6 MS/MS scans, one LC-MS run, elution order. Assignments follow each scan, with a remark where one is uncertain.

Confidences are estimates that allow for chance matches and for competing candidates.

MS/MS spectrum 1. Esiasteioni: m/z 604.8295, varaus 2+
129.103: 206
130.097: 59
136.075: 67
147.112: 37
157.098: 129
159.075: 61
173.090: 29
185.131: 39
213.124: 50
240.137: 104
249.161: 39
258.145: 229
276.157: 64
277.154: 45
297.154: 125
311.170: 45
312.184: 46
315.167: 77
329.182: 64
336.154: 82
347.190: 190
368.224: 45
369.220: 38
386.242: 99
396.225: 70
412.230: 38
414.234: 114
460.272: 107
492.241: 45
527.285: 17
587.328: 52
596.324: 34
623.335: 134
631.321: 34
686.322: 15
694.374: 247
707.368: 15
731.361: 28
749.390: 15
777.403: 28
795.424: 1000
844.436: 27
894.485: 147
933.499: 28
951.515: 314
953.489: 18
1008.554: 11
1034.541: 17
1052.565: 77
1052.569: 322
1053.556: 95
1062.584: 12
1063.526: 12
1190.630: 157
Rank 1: GVTGVTAYIAEK
Conf.: confident
Also possible: none
Fragment ions:
129.10  a2
136.08  Y immonium
147.11  y1
157.10  b2
159.08  int. TG
173.09  int. TA
240.14  b3-H2O
249.16  int. YI-CO
258.15  b3
276.16  y2
277.15  int. YI
297.15  b4-H2O
315.17  b4
329.18  y3-H2O
336.15  int. TAY
347.19  y3
386.24  a5
396.23  b5-H2O
414.23  b5
460.27  y4
596.32  precursor-NH3++
623.34  y5
694.37  y6
731.36  b8-H2O
749.39  b8
777.40  y7-H2O
795.42  y7
894.49  y8
933.50  b10
951.52  y9
1034.54  y10-H2O
1052.57  y10

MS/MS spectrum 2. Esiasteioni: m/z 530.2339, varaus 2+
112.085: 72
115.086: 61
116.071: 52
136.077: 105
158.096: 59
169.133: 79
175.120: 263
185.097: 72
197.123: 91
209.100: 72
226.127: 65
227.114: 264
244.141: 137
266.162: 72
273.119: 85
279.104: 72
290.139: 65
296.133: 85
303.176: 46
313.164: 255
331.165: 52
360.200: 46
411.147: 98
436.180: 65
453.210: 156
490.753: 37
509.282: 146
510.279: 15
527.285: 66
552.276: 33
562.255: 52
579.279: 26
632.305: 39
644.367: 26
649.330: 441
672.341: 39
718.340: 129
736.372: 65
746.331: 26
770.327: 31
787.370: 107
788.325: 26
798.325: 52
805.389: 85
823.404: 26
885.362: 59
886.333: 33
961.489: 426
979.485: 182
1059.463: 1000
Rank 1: SRS(ph)PVYDR
Conf.: confident
Also possible: none
Fragment ions:
136.08  Y immonium
175.12  y1
226.13  b2-H2O
227.11  b2-NH3
244.14  b2
273.12  y2-NH3
313.16  b3-H3PO4
411.15  b3
436.18  y3-NH3
453.21  y3
509.28  b5-H3PO4
552.28  y4
632.31  y5-NH3
649.33  y5
672.34  b6-H3PO4
718.34  y6-H3PO4
770.33  b6
787.37  b7-H3PO4
798.33  y6-H2O
885.36  b7
1059.46  precursor

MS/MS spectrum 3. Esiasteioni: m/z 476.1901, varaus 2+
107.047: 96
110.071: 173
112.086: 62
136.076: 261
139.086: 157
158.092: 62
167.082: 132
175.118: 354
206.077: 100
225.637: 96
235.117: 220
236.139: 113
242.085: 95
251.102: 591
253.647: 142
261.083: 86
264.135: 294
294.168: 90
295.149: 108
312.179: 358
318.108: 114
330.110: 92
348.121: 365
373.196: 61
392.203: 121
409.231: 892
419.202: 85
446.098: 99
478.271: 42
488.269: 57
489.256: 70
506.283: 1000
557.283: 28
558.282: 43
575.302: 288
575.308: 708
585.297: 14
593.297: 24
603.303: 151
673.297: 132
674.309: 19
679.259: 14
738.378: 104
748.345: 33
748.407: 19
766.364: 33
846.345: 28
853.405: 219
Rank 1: DYS(ph)PPHR
Conf.: probable
Also possible: none
Fragment ions:
110.07  H immonium
112.09  R-NH3 immonium
136.08  Y immonium
158.09  y1-NH3
175.12  y1
235.12  int. PH
251.10  a2
253.65  y4++
261.08  b2-H2O
294.17  y2-H2O
295.15  y2-NH3
312.18  y2
348.12  b3-H3PO4
392.20  y3-NH3
409.23  y3
446.10  b3
489.26  y4-NH3
506.28  y4
575.30  y5-H3PO4
738.38  y6-H3PO4

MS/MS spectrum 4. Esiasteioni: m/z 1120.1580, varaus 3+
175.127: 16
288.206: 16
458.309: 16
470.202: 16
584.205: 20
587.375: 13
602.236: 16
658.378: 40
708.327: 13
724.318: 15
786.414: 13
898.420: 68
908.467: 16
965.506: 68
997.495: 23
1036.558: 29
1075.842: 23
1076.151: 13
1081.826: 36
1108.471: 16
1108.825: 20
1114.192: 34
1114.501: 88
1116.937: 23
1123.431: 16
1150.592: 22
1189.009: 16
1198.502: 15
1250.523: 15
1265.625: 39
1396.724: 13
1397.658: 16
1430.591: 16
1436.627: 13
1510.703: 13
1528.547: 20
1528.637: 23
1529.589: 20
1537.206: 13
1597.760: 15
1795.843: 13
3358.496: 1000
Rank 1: QGTEADTATHVSS(ph)PTPTSNMDNAGSYAEAVLR
Conf.: possible
Also possible: QGTEADTATHVS(ph)SPTPTSNMDNAGSYAEAVLR [unlikely]; QGTEADTATHVSSPT(ph)PTSNMDNAGSYAEAVLR [unlikely]; QGTEADT(ph)ATHVSSPTPTSNMDNAGSYAEAVLR [unlikely]
Fragment ions (top candidate):
288.21  y2
458.31  y4
602.24  b6
658.38  y6
898.42  y17++
908.47  y8
965.51  y9
1036.56  y10
1114.50  precursor-NH3+++
1150.59  y11
1265.63  y12
1436.63  y27++
1510.70  y14
1795.84  y17

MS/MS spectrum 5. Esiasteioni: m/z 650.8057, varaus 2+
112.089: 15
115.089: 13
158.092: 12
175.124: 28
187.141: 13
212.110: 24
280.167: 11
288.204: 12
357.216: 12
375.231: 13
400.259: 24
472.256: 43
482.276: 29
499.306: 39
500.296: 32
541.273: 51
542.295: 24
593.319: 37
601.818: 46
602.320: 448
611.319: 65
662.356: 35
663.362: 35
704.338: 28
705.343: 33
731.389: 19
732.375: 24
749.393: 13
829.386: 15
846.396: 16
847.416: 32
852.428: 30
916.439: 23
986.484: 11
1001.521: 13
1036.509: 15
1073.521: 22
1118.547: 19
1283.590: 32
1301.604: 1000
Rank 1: ISRDS(ph)YPNLR
Conf.: likely
Also possible: IS(ph)RDSYPNLR [unlikely]
Fragment ions (top candidate):
158.09  y1-NH3
288.20  y2
472.26  b4
482.28  y4-NH3
499.31  y4
541.27  b5-H3PO4
601.82  precursor-H3PO4++
662.36  y5
704.34  b6-H3PO4
731.39  y6-H3PO4
846.40  y7-H3PO4

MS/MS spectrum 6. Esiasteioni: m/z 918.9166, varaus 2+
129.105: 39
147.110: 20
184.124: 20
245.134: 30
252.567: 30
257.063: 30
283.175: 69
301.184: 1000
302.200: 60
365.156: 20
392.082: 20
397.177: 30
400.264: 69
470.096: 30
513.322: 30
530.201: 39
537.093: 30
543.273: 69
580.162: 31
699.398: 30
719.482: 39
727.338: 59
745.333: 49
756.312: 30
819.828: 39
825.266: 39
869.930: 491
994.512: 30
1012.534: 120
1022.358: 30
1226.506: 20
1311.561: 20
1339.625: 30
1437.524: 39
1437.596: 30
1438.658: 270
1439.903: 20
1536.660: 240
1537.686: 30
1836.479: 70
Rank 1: KAEVDSDPES(ph)GELVPGK
Conf.: possible
Also possible: KAEVDS(ph)DPESGELVPGK [possible]
Fragment ions (top candidate):
147.11  y1
283.18  y3-H2O
301.18  y3
543.27  b5
580.16  int. PES(ph)GE
699.40  y7
745.33  b7
869.93  precursor-H3PO4++
994.51  y10-H3PO4
1226.51  b12-H3PO4
1438.66  b14-H3PO4
1536.66  b14

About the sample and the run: The study asks how abscisic acid signalling through protein phosphorylation changes during after-ripening, when barley seed dormancy is lost. Phosphoproteomes of embryos from barley grains were compared. Sample conditions: organism: Hordeum vulgare; material: seed embryo; extract: phosphopeptide enrichment (HAMMOC). Digestion enzyme: trypsin. Acquired on TripleTOF 5600.